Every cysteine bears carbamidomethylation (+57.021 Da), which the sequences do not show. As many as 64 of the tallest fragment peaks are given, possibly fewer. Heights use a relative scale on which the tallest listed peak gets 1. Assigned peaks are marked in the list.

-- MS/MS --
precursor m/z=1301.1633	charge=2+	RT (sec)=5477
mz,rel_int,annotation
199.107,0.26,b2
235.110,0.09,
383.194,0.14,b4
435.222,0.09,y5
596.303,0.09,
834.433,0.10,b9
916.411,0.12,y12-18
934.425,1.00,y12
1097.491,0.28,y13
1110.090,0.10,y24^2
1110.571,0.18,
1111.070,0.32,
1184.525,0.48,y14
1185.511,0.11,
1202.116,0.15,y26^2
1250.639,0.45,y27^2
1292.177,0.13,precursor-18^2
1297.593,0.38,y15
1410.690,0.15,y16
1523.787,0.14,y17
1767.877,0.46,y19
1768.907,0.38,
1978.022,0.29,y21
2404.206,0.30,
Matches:
* TPPSPGSPLPFLLLSYPSGGGGSSGSGK (high)
Modified residues: none
Elemental formula: C117H181N29O38
Calculated mass: 2600.3122 Da
Error: -0.1 ppm
Share of listed intensity explained: 76%
Bond coverage: 12 of 27
Order not shown by the fragments: P3-S4, P5-S7, P8-L9, P10-F11, P17-S23, S24-K28

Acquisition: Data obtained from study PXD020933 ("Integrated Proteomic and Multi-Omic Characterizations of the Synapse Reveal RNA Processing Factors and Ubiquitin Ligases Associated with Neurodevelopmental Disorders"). The study covers Homo sapiens and Mus musculus. Conditions of this sample: strain: hiPSC-derived induced neurons; material: induced neurons; time: 3 weeks; extract: postsynaptic density fraction. The peptides result from digestion with trypsin. How were the spectra acquired? On Q Exactive, using HCD.